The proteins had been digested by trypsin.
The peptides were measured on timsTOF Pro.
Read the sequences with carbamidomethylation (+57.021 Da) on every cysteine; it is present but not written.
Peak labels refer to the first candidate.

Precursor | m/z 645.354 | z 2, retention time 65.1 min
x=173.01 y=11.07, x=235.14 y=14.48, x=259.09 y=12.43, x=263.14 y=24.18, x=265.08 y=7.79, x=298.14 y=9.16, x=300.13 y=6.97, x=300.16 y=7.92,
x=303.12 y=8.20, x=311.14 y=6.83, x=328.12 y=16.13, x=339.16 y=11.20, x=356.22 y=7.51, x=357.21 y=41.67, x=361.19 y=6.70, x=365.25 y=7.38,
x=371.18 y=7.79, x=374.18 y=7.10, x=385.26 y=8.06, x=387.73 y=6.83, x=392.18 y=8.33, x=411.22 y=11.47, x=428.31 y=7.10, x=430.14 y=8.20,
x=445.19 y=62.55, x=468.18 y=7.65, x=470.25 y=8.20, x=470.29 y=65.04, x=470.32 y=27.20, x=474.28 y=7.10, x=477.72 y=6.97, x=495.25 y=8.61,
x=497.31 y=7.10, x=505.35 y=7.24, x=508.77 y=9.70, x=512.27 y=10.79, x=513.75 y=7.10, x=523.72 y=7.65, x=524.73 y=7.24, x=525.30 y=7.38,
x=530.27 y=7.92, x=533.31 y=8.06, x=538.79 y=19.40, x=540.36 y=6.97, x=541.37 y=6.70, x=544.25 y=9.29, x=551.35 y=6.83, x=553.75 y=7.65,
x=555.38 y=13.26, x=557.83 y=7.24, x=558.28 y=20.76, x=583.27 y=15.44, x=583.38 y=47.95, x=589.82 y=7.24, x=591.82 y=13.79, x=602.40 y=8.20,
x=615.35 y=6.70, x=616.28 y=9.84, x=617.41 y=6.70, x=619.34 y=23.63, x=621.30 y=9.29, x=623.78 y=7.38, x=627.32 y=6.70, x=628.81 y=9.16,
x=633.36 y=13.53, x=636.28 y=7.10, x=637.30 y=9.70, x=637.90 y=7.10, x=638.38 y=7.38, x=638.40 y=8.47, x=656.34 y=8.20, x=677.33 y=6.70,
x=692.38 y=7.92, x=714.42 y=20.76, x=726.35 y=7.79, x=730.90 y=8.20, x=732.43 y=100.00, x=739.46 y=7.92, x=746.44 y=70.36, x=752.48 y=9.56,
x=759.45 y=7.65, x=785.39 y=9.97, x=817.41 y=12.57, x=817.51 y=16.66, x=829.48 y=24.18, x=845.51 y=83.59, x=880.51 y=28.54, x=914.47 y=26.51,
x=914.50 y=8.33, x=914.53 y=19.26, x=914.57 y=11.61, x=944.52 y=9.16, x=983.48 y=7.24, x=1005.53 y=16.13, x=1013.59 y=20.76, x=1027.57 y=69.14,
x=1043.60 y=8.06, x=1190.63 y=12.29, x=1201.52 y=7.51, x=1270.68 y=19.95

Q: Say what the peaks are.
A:
235.14 → a2+
259.09 → y2-H2O+
263.14 → b2+
357.21 → int. LDK
392.18 → int. YLD
411.22 → int. LPAE
445.19 → y4+
470.29 → int. LDKI
558.28 → y5+
619.34 → b5+
714.42 → b6-H2O+
732.43 → b6+
817.51 → a7+
845.51 → b7+
914.47 → y8+
1013.59 → b9+
1027.57 → y9+
1190.63 → y10+

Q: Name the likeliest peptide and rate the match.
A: VYLDKILPAEE, confident

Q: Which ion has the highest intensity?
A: That's b6+ at m/z 732.43, in other words the first 6 residues (VYLDKI), charge 1+.

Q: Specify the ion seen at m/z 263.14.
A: Peak at m/z 263.14, assigned b2+: the first 2 residues (VY), charge 1+.

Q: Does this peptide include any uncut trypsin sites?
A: Uncut after K5; total 1.